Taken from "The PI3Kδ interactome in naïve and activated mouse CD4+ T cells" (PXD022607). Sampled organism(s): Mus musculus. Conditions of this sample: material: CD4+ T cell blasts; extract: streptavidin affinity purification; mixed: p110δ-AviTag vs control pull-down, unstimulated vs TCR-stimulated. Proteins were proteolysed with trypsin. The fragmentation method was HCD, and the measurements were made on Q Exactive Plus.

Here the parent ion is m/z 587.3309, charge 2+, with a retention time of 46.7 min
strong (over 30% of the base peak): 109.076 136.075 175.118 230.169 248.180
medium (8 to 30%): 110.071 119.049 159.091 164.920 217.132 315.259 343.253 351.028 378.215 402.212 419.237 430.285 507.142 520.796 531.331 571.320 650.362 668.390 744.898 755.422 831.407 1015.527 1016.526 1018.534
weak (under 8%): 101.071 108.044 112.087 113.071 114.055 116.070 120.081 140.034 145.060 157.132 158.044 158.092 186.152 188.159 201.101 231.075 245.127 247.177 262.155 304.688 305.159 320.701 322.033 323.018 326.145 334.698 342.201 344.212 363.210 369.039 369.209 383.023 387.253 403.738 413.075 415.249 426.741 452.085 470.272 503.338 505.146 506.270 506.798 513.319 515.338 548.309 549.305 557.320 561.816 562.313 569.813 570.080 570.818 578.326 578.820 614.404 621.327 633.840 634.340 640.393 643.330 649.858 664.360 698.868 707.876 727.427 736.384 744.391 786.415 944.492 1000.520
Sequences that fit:
- [+229.1629]-LSTHSPFR - almost certain, 99%
Modifications: a TMT 6/10/11-plex tag on the N-terminus; Calculated monoisotopic mass: 1172.6505 Da; Mass error: -2.8 ppm; Cleavages seen: 7 of 7; Organism: Mus musculus; Order not shown by the fragments: none
Fragment matches:
110.071: imm(H)
112.087: imm(R-NH3)
120.081: imm(F)
158.092: y_1-NH3+
175.118: y_1+
230.169: whole tag
245.127: y_4-NH3++
305.159: y_2-NH3+
315.259: a_1+
326.145: STH internal
334.698: b_4++
343.253: b_1+
369.209: b_5-H2O++
378.215: b_5++
402.212: y_3-NH3+
419.237: y_3+
426.741: b_6++
430.285: b_2+
503.338: a_3+
506.270: y_4+
513.319: b_3-H2O+
531.331: b_3+
578.326: p-H2O++
578.820: p-NH3++
640.393: a_4+
643.330: y_5+
668.390: b_4+
727.427: a_5+
755.422: b_5+
831.407: y_7+